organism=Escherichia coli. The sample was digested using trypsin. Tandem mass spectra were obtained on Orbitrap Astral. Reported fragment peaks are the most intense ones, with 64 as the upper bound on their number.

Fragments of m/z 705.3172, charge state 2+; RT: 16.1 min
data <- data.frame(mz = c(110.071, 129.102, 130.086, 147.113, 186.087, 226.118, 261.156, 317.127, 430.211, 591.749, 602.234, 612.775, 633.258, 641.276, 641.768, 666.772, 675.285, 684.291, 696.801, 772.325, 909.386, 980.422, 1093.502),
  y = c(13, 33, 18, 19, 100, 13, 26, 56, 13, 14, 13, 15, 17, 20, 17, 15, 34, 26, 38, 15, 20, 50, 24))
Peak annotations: 147.113 y1, 261.156 y2, 772.325 y6, 909.386 y7, 980.422 y8, 1093.502 y9, 612.775 y10²⁺, 186.087 b2, 317.127 b3, 430.211 b4, 129.102 y1-H2O, 130.086 y1-NH3, 696.801 prec-NH3²⁺, 110.071 H immonium
What it could be: {"ANMLAHMETQNK with a sodium ion in place of a proton (+21.982 Da) (unlocalised)": "90%"}
Taxon: Escherichia coli; Observed mass: 1408.620 Da